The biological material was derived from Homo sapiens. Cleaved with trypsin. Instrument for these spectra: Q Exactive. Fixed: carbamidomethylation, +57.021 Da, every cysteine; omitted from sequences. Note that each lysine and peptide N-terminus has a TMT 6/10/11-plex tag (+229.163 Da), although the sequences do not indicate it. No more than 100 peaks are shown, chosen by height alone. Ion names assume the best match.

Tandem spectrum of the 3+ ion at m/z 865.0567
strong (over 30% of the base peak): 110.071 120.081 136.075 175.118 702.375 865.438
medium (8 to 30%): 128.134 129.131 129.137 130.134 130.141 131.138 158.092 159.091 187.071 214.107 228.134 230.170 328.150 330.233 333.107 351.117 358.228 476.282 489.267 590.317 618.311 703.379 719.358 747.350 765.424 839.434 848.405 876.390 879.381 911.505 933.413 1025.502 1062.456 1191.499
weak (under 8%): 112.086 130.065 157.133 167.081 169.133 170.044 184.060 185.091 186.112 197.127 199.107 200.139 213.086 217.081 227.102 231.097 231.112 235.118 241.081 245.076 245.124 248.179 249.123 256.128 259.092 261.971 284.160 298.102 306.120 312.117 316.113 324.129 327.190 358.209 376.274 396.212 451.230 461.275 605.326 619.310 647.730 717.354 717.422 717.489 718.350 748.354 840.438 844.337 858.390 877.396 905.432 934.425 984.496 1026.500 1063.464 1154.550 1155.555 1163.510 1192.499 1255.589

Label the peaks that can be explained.
- y1, 175.118
- y4, 476.282
- y5, 605.326
- y6, 702.375
- y7, 839.434
- y9, 1025.502
- y10, 1154.550
- y11, 1255.589
- b1, 358.228
- b2, 489.267
- b3, 618.311
- b4, 747.350
- b5, 876.390
- b6, 933.413
- b7, 1062.456
- b8, 1191.499
- y1-NH3, 158.092
- y2-NH3, 245.124
- y3-NH3, 358.209
- b5-H2O, 858.390
- a1, 330.233
- a2, 461.275
- a3, 590.317
- a4, 719.358
- a5, 848.405
- a8, 1163.510
- EG internal, 187.071
- PE-CO internal, 199.107
- TE-H2O internal, 213.086
- PE internal, 227.102
- TE internal, 231.097
- FT-H2O internal, 231.112
- HP internal, 235.118
- EE-H2O internal, 241.081
- FT internal, 249.123
- EE internal, 259.092
- EEG-H2O internal, 298.102
- GEH-H2O internal, 306.120
- EEG internal, 316.113
- GEH internal, 324.129
- PET internal, 328.150
- immonium H, 110.071
- immonium R-NH3, 112.086
- immonium F, 120.081
- intact tag, 230.170
- tag reporter, 128.134
- tag reporter, 129.131
- tag reporter, 129.137
- tag reporter, 130.134
- tag reporter, 130.141
- tag reporter, 131.138
- b3 M+1, 619.310
- y6 M+1, 703.379
- b4 M+1, 748.354
- y7 M+1, 840.438
- b5 M+1, 877.396
- b6 M+1, 934.425
- y9 M+1, 1026.500
- b7 M+1, 1063.464
- y10 M+1, 1155.555
- b8 M+1, 1192.499

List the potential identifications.
QMEEEGEEFTEGEHPETLSR, secure

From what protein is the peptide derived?
Microtubule cross-linking factor 1 (MTCL1, Q9Y4B5), residues 1056 to 1075.

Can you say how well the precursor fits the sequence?
theoretical_mz=865.0569; error=-0.2 ppm.